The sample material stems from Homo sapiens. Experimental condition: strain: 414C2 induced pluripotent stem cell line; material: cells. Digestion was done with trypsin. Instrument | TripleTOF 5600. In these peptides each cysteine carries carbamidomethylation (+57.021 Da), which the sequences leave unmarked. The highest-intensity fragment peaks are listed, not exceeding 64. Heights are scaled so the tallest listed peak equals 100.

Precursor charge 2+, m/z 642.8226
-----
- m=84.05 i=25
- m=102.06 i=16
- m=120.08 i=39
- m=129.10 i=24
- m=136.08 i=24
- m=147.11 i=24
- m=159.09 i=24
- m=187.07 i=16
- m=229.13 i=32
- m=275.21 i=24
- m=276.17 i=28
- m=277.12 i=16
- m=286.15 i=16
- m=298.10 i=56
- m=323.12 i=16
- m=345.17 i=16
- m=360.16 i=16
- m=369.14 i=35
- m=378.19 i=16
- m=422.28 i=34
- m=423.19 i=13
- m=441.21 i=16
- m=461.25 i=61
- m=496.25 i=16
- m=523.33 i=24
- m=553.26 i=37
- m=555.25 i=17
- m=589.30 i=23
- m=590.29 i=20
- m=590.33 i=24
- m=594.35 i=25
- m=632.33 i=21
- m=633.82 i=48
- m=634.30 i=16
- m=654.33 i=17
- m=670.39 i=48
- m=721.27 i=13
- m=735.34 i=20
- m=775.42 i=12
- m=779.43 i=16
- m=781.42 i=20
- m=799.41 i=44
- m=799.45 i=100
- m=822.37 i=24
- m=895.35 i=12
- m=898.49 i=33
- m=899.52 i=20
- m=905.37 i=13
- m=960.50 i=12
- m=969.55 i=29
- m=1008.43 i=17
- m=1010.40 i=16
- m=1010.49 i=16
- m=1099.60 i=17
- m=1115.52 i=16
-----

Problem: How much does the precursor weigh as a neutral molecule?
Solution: 1283.631 Da, from (m/z − 1.00728) × 2.

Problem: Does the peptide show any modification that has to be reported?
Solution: No, there is none to report.

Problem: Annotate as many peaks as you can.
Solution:
147.11 y1 +K
275.21 y2 +K
422.28 y3 +F
523.33 y4 +T
670.39 y5 +F
799.45 y6 +E
898.49 y7 +V
969.55 y8 +A
187.07 b2 +EG
129.10 y1-H2O
781.42 y6-H2O
298.10 b3-H2O
369.14 b4-H2O
102.06 a1
633.82 precursor-H2O++
634.30 precursor-NH3++
120.08 Imm-F

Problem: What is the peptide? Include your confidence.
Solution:
1. EGEAVEFTFKK (confidence 99%)

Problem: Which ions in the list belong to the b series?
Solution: b2.

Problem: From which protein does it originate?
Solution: Protein lin-28 homolog A (LIN28A, Q9H9Z2), residues 89 to 99.